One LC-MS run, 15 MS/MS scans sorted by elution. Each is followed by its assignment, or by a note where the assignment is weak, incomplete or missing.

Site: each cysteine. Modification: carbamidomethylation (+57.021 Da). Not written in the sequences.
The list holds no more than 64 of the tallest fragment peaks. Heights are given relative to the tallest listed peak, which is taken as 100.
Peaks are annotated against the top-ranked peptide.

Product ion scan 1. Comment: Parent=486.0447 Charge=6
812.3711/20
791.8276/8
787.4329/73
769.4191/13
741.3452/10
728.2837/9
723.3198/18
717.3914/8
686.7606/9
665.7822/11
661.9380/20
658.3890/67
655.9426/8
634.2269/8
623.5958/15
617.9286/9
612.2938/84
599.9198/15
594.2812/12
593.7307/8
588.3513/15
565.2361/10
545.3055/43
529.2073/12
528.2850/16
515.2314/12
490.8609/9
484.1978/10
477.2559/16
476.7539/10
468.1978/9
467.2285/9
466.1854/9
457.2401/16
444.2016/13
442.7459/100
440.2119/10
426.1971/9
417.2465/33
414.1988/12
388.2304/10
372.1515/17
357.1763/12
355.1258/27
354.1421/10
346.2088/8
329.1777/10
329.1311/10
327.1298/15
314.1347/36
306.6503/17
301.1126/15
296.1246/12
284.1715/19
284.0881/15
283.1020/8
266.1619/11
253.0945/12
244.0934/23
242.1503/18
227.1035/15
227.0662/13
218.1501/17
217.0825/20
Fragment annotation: 284.1715 [y2+], 444.2016 [y3+], 612.2938 [y5+], 306.6503 [y5++], 812.3711 [y7+], 665.7822 [y11++], 791.8276 [y13++], 599.9198 [y15+++], 623.5958 [y16+++], 661.9380 [y17+++], 242.1503 [b2+], 414.1988 [b4+], 266.1619 [y2-H2O+], 723.3198 [y6-H2O+], 467.2285 [b5-H2O+], 244.0934 [internal-GDA], 301.1126 [internal-QGD], 372.1515 [internal-QGDA], 466.1854 [internal-PACH]
Candidate: LQGDAVQDTDASQHDHEDHAEPACHK
P(correct): 99%
Mods: only the fixed ones
Elemental formula: C117H175N39O47S
Peptide ends: one end was not made by the enzyme

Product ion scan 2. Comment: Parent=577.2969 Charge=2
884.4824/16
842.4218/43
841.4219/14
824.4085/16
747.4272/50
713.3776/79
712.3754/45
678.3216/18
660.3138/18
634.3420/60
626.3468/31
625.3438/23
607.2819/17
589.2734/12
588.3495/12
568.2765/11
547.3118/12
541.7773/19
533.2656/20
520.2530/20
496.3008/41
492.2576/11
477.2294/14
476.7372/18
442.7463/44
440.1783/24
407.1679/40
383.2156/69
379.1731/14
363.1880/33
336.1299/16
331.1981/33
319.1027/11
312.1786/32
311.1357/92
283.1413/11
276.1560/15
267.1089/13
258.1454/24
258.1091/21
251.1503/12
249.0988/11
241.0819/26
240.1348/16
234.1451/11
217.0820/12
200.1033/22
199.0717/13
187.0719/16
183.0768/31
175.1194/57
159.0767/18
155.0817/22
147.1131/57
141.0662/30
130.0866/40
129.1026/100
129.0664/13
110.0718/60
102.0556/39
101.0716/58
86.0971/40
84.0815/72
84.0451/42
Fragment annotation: 147.1131 [y1+], 276.1560 [y2+], 363.1880 [y3+], 547.3118 [y5+], 634.3420 [y6+], 747.4272 [y7+], 884.4824 [y8+], 442.7463 [y8++], 541.7773 [y10++], 159.0767 [b2+], 407.1679 [b4+], 520.2530 [b5+], 607.2819 [b6+], 678.3216 [b7+], 129.1026 [y1-H2O+], 130.0866 [y1-NH3+], 258.1454 [y2-H2O+], 533.2656 [y10-NH3++], 141.0662 [b2-H2O+], 589.2734 [b6-H2O+], 660.3138 [b7-H2O+], 379.1731 [a4+], 492.2576 [a5+], 336.1299 [internal-SE(-18.01)H], 84.0451 [E-H2O immonium], 84.0815 [K-NH3 immonium], 86.0971 [L/I immonium], 102.0556 [E immonium], 110.0718 [H immonium]
Candidate: ASE(-18.01)HLSALSEK
P(correct): 60%
Could also be: AS(-18.01)EHLSALSEK - 30%
The fragments leave the site open.

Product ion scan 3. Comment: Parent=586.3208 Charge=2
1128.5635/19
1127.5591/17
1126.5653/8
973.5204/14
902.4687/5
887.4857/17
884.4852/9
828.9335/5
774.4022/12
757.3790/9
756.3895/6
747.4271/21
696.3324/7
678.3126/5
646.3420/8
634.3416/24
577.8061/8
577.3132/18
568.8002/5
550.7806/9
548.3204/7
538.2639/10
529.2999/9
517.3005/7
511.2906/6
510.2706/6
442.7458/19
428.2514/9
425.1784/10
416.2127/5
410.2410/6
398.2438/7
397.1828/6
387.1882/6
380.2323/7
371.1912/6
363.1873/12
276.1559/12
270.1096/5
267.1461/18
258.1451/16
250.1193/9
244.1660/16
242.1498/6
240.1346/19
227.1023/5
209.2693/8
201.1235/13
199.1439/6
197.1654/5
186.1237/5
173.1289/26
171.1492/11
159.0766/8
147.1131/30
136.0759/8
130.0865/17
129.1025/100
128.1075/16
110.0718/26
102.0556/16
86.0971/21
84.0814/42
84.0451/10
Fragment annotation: 147.1131 [y1+], 276.1559 [y2+], 517.3005 [y4+], 646.3420 [y5+], 774.4022 [y6+], 887.4857 [y7+], 398.2438 [b3+], 129.1025 [y1-H2O+], 130.0865 [y1-NH3+], 258.1451 [y2-H2O+], 387.1882 [y3-NH3+], 756.3895 [y6-H2O+], 757.3790 [y6-NH3+], 267.1461 [b2-H2O+], 380.2323 [b3-H2O+], 577.3132 [p-H2O++], 577.8061 [p-NH3++], 371.1912 [internal-LQE], 84.0451 [E-H2O immonium], 84.0814 [K-NH3 immonium], 86.0971 [L/I immonium], 102.0556 [E immonium]
Candidate: (+27.99)-QKLQELQEK
P(correct): 80%
Could also be: QK(+27.99)LQELQEK - 10%
The fragments leave the site open.

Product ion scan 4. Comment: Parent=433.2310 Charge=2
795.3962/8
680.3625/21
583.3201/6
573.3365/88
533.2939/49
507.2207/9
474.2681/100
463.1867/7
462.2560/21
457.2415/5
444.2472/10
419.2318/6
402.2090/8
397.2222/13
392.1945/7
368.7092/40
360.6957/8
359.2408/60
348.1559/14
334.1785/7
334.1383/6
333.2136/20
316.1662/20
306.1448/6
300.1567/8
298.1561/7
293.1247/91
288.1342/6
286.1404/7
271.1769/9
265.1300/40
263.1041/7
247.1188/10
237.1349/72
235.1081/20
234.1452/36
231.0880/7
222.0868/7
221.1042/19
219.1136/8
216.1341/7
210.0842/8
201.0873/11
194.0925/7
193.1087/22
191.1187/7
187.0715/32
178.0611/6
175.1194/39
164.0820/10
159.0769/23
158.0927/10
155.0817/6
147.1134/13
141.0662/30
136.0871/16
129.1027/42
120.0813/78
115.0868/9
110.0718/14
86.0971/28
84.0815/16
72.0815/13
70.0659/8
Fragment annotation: none
Candidate: unassigned

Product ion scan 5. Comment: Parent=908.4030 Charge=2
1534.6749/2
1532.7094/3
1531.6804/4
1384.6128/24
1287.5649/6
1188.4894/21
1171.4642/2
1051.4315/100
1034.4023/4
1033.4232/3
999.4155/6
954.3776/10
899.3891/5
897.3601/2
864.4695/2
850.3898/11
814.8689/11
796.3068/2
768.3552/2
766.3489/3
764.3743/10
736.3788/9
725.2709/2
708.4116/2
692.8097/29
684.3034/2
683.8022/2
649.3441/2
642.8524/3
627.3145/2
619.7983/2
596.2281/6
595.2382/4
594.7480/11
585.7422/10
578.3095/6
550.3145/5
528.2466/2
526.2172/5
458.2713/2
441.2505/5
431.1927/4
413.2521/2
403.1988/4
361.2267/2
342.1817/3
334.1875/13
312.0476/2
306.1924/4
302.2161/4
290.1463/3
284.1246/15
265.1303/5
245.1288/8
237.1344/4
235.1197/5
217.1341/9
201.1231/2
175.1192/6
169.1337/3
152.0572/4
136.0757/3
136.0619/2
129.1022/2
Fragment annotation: 175.1192 [y1+], 596.2281 [y4+], 725.2709 [y5+], 796.3068 [y6+], 897.3601 [y7+], 954.3776 [y8+], 1051.4315 [y9+], 526.2172 [y9++], 1188.4894 [y10+], 594.7480 [y10++], 1287.5649 [y11+], 1384.6128 [y12+], 692.8097 [y12++], 1531.6804 [y13+], 766.3489 [y13++], 814.8689 [y14++], 850.3898 [y15++], 284.1246 [b3+], 431.1927 [b4+], 528.2466 [b5+], 627.3145 [b6+], 764.3743 [b7+], 1033.4232 [y9-H2O+], 1034.4023 [y9-NH3+], 1171.4642 [y10-NH3+], 585.7422 [y10-H2O++], 683.8022 [y12-H2O++], 403.1988 [a4+], 736.3788 [a7+], 899.3891 [p-NH3++], 217.1341 [internal-PF-CO], 235.1197 [internal-HP], 237.1344 [internal-VH], 245.1288 [internal-PF], 334.1875 [internal-PVH], 342.1817 [internal-PFP], 441.2505 [internal-PFPV], 578.3095 [internal-PFPVH], 684.3034 [y12-H2O++ isotope]
Candidate: DAPFPVHPGTAECCTR isolated at M+1
P(correct): 99%
Mods: only the fixed ones
Elemental formula: C76H115N23O25S2

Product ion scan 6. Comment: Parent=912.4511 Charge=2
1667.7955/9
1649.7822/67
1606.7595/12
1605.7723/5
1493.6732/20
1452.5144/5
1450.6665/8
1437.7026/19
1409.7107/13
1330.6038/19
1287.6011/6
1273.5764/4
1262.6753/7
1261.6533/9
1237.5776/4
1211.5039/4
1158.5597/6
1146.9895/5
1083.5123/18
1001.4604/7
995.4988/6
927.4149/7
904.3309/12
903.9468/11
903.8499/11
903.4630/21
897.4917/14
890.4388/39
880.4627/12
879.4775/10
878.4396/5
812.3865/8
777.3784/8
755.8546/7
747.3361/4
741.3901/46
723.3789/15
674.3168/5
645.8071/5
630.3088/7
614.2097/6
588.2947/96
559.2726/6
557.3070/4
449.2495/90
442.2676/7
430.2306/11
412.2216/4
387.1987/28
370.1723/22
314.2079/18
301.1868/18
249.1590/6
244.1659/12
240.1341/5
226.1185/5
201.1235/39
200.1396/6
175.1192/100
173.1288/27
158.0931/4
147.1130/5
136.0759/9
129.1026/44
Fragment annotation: 175.1192 [y1+], 387.1987 [y3+], 557.3070 [y5+], 741.3901 [y7+], 897.4917 [y8+], 449.2495 [y8++], 588.2947 [y10++], 645.8071 [y11++], 674.3168 [y12++], 755.8546 [y13++], 201.1235 [b2+], 314.2079 [b3+], 812.3865 [b7+], 927.4149 [b8+], 1083.5123 [b9+], 1437.7026 [b13+], 1649.7822 [b15+], 158.0931 [y1-NH3+], 370.1723 [y3-NH3+], 723.3789 [y7-H2O+], 879.4775 [y8-H2O+], 880.4627 [y8-NH3+], 995.4988 [y9-NH3+], 1158.5597 [y10-NH3+], 1273.5764 [y11-NH3+], 1330.6038 [y12-NH3+], 1493.6732 [y13-NH3+], 747.3361 [y13-NH3++], 1605.7723 [y14-H2O+], 1606.7595 [y14-NH3+], 173.1288 [a2+], 1409.7107 [a13+], 136.0759 [Y immonium]
Candidate: TVIYGDYDRPSGIPDR
P(correct): 75%

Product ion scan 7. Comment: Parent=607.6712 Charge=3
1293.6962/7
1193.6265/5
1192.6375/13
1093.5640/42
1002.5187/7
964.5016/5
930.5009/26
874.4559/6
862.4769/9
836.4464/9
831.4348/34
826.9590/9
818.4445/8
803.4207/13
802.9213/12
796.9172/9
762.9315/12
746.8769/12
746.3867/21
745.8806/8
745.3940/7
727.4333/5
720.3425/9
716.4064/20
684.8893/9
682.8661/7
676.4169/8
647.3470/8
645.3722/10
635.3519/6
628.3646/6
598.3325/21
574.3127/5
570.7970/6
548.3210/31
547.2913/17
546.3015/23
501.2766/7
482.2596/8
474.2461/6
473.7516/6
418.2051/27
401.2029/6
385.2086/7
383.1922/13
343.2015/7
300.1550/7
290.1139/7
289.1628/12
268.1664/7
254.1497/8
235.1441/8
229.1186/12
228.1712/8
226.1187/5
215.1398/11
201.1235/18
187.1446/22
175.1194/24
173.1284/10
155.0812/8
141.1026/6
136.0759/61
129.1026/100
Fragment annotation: 175.1194 [y1+], 289.1628 [y3+], 418.2051 [y4+], 546.3015 [y5+], 645.3722 [y6+], 716.4064 [y7+], 831.4348 [y8+], 930.5009 [y9+], 1093.5640 [y10+], 547.2913 [y10++], 1192.6375 [y11+], 1293.6962 [y12+], 647.3470 [y12++], 682.8661 [y13++], 796.9172 [y15++], 574.3127 [y16+++], 228.1712 [b2+], 343.2015 [b3+], 628.3646 [b6+], 727.4333 [b7+], 173.1284 [internal-TV-CO], 201.1235 [internal-TV], 229.1186 [internal-DL], 300.1550 [internal-DLA], 385.2086 [internal-VDAV], 401.2029 [internal-DLAT], 136.0759 [Y immonium]
Candidate: VKDLATVYVDAVKEGGR isolated at M+1
P(correct): 99%
Mods: none
Elemental formula: C80H134N22O26

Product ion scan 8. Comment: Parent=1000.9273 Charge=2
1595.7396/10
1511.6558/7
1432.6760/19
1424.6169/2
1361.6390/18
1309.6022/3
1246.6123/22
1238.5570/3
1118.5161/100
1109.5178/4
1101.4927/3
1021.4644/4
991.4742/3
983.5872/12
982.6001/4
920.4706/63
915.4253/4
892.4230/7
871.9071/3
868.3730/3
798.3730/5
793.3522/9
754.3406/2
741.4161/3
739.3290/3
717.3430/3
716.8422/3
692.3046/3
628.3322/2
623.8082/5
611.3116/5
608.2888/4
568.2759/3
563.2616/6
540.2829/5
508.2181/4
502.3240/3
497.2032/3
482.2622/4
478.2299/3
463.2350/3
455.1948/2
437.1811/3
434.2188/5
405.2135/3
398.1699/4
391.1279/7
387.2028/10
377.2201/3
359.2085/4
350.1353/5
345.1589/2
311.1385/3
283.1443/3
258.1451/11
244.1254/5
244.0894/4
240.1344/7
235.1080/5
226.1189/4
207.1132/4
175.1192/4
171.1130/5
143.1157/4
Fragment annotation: 608.2888 [y6+], 739.3290 [y7+], 868.3730 [y8+], 1109.5178 [y10+], 1238.5570 [y11+], 1309.6022 [y12+], 1424.6169 [y13+], 1511.6558 [y14+], 244.0894 [b2+], 391.1279 [b3+]
Candidate: DQM(+15.99)VSDAELQEMSTEGSK
P(correct): 90%
Mods: oxidation on M3
Elemental formula: C78H129N21O36S2
Peptide ends: one end was not made by the enzyme

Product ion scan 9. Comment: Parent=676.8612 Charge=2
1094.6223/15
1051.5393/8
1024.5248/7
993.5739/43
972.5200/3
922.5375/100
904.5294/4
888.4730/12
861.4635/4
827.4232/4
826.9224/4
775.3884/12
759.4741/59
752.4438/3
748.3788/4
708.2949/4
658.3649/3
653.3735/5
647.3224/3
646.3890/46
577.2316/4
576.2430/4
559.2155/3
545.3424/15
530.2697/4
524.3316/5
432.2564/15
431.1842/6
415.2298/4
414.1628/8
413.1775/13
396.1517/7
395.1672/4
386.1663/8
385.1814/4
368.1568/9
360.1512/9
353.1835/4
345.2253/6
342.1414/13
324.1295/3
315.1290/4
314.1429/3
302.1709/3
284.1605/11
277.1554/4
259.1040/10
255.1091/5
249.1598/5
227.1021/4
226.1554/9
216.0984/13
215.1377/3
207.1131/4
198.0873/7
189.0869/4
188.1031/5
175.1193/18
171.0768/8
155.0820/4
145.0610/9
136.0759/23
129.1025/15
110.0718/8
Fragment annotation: 175.1193 [y1+], 345.2253 [y3+], 432.2564 [y4+], 545.3424 [y5+], 646.3890 [y6+], 759.4741 [y7+], 922.5375 [y8+], 993.5739 [y9+], 1094.6223 [y10+], 145.0610 [b2+], 259.1040 [b3+], 360.1512 [b4+], 431.1842 [b5+], 415.2298 [y4-NH3+], 904.5294 [y8-H2O+], 342.1414 [b4-H2O+], 413.1775 [b5-H2O+], 414.1628 [b5-NH3+], 576.2430 [b6-H2O+], 577.2316 [b6-NH3+], 188.1031 [internal-NT-CO], 198.0873 [internal-NT-H2O], 215.1377 [internal-LT], 216.0984 [internal-NT], 249.1598 [internal-YL-CO], 277.1554 [internal-YL], 284.1605 [internal-TIS-H2O], 302.1709 [internal-TIS], 136.0759 [Y immonium]
Candidate: SGNTAYLTISGLR
P(correct): 75%

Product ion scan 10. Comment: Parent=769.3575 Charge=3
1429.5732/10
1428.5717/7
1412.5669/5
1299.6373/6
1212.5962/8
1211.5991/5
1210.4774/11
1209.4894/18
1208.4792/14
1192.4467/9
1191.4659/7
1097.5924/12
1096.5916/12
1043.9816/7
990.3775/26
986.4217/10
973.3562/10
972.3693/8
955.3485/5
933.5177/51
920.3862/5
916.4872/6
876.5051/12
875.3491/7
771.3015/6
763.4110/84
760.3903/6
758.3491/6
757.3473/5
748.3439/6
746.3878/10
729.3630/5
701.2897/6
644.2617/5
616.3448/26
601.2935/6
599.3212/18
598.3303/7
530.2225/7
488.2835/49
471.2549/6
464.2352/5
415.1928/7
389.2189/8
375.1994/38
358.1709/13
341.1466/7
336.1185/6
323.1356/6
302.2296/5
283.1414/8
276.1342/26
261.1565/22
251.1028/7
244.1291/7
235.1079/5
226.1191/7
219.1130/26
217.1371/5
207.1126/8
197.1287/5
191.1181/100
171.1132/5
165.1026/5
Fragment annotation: 261.1565 [y2+], 375.1994 [y3+], 488.2835 [y4+], 616.3448 [y5+], 763.4110 [y6+], 876.5051 [y7+], 933.5177 [y8+], 1096.5916 [y9+], 1211.5991 [y10+], 219.1130 [b2+], 1208.4792 [b12+], 1428.5717 [b14+], 244.1291 [y2-NH3+], 358.1709 [y3-NH3+], 471.2549 [y4-NH3+], 599.3212 [y5-NH3+], 746.3878 [y6-NH3+], 916.4872 [y8-NH3+], 1191.4659 [b12-NH3+], 191.1181 [a2+], 171.1132 [internal-GI], 276.1342 [internal-FQ], 336.1185 [internal-DYG], 389.2189 [internal-IFQ], 415.1928 [internal-GKND], 1097.5924 [y9+ isotope], 1209.4894 [b12+ isotope], 1212.5962 [y10+ isotope], 1429.5732 [b14+ isotope]
Candidate: AFNGKNDN(+0.98)GSSDYGIFQLNNK isolated at M+2
P(correct): 45%
Could also be: AFN(+0.98)GKNDNGSSDYGIFQLNNK isolated at M+2 - 35%; AFNGKN(+0.98)DNGSSDYGIFQLNNK isolated at M+2 - 5%

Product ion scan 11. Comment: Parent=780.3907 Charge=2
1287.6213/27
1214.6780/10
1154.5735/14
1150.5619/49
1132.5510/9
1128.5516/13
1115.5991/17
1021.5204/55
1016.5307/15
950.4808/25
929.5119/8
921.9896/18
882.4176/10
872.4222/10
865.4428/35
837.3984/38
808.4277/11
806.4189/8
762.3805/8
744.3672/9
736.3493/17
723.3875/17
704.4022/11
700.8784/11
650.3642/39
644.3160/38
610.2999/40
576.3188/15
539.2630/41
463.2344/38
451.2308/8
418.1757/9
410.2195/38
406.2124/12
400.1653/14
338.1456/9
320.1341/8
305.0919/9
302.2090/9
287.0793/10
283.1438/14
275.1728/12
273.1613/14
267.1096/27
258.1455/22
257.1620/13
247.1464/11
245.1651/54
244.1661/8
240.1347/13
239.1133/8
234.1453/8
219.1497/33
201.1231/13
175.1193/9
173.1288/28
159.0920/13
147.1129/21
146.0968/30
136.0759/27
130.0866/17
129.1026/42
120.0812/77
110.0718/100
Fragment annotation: 147.1129 [y1+], 275.1728 [y2+], 406.2124 [y3+], 463.2344 [y4+], 576.3188 [y5+], 736.3493 [y6+], 837.3984 [y7+], 950.4808 [y8+], 1021.5204 [y9+], 1150.5619 [y10+], 1287.6213 [y11+], 644.3160 [y11++], 273.1613 [b2+], 410.2195 [b3+], 539.2630 [b4+], 610.2999 [b5+], 723.3875 [b6+], 1154.5735 [b10+], 129.1026 [y1-H2O+], 130.0866 [y1-NH3+], 257.1620 [y2-H2O+], 258.1455 [y2-NH3+], 1132.5510 [y10-H2O+], 806.4189 [b7-H2O+], 245.1651 [a2+], 239.1133 [internal-HE-CO], 267.1096 [internal-HE], 320.1341 [internal-HEA-H2O], 338.1456 [internal-HEA], 451.2308 [internal-HEAI], 110.0718 [H immonium], 120.0812 [F immonium]
Candidate: (+26.02)-VFHEAITCIGMQK
P(correct): 90%
Mods: an acetaldehyde adduct on the N-terminus

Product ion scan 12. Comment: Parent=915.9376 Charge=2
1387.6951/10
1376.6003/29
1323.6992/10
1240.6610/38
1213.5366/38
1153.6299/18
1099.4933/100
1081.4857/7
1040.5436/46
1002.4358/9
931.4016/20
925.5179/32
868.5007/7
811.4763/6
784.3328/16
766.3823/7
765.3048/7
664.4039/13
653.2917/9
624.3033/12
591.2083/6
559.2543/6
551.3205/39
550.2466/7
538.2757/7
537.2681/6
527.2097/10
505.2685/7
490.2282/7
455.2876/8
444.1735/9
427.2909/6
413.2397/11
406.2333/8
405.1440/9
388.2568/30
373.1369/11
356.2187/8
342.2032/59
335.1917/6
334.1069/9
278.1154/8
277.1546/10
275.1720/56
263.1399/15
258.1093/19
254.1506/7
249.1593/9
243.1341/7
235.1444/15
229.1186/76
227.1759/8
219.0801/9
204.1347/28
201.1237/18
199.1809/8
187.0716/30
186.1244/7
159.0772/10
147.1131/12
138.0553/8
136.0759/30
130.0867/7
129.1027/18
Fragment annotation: 147.1131 [y1+], 204.1347 [y2+], 275.1720 [y3+], 388.2568 [y4+], 551.3205 [y5+], 664.4039 [y6+], 811.4763 [y7+], 868.5007 [y8+], 925.5179 [y9+], 1040.5436 [y10+], 1153.6299 [y11+], 1240.6610 [y12+], 1387.6951 [y13+], 187.0716 [b2+], 258.1093 [b3+], 373.1369 [b4+], 444.1735 [b5+], 591.2083 [b6+], 129.1027 [y1-H2O+], 130.0867 [y1-NH3+], 186.1244 [y2-H2O+], 1323.6992 [y13-CH4SO+], 527.2097 [b6-CH4SO+], 159.0772 [a2+], 201.1237 [internal-SL], 219.0801 [internal-AM(+15.99)], 229.1186 [internal-LD], 249.1593 [internal-IY-CO], 277.1546 [internal-IY], 334.1069 [internal-DAM(+15.99)], 405.1440 [internal-ADAM(+15.99)], 136.0759 [Y immonium]
Candidate: GEADAM(+15.99)SLDGGFIYIAGK
P(correct): 90%
Mods: oxidation on M6
Elemental formula: C80H123N19O28S

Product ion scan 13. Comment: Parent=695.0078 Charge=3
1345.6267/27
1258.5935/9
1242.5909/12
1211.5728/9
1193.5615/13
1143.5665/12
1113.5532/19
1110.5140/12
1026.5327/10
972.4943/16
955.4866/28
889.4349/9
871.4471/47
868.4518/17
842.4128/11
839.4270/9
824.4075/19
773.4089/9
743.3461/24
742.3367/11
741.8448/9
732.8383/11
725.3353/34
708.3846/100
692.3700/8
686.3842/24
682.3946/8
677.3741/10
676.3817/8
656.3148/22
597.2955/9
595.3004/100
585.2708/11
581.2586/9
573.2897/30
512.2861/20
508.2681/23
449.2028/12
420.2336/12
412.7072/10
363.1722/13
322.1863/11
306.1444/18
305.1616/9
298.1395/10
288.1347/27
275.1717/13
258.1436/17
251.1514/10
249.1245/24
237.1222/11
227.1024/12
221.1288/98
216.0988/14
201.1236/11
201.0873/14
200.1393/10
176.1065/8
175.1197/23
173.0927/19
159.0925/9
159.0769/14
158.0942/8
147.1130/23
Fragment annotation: 175.1197 [y1+], 322.1863 [y2+], 508.2681 [y3+], 595.3004 [y4+], 708.3846 [y5+], 871.4471 [y6+], 972.4943 [y7+], 1143.5665 [y9+], 1258.5935 [y10+], 1345.6267 [y11+], 741.8448 [y12++], 159.0769 [b2+], 1110.5140 [b11+], 1211.5728 [b12+], 158.0942 [y1-NH3+], 305.1616 [y2-NH3+], 732.8383 [y12-H2O++], 889.4349 [y15-H2O++], 1193.5615 [b12-H2O+], 159.0925 [W immonium]
Candidate: ASQSLLHSN(+0.98)GNTYLSWFR isolated at M+1
P(correct): 90%
Mods: deamidation on N9
Elemental formula: C93H136N26O29

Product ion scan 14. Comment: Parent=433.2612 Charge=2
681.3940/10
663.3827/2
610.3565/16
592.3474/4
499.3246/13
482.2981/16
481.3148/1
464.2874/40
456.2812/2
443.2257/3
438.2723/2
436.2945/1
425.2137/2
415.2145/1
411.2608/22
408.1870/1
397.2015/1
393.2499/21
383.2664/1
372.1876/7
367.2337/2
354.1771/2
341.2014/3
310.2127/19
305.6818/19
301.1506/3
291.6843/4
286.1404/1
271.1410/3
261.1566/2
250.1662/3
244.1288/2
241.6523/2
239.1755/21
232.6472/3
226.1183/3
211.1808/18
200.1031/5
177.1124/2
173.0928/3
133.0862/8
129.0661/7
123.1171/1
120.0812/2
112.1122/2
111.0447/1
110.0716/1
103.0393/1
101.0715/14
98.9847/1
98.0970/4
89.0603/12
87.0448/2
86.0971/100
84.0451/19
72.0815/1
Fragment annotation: none
Candidate: unknown

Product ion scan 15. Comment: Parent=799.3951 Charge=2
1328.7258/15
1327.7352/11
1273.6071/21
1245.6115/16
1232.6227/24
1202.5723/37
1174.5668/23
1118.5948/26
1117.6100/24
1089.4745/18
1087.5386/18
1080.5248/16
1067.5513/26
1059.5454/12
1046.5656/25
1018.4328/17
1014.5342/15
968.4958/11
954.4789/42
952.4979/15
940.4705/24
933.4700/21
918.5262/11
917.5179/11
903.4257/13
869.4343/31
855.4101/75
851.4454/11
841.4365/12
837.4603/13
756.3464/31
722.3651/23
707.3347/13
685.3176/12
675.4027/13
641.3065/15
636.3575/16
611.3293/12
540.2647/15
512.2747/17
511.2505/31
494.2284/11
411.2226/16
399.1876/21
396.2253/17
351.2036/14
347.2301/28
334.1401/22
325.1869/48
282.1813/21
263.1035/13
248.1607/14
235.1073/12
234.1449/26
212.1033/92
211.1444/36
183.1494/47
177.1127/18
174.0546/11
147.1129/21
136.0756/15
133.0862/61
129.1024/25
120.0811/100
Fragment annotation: 685.3176 [y5+], 756.3464 [y6+], 903.4257 [y7+], 1018.4328 [y8+], 1089.4745 [y9+], 1202.5723 [y10+], 707.3347 [y12++], 282.1813 [b3+], 396.2253 [b4+], 120.0811 [F immonium], 136.0756 [Y immonium]
Candidate: IAPNLADFAFS(-18.01)MYR
P(correct): 65%

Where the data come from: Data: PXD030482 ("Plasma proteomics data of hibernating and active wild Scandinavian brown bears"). Taxon: Ursus arctos arctos. Sample conditions: material: blood plasma (EDTA); extract: 50K MWCO filter permeate. Proteins were proteolysed with trypsin. Data were collected with HCD fragmentation on Q Exactive HF.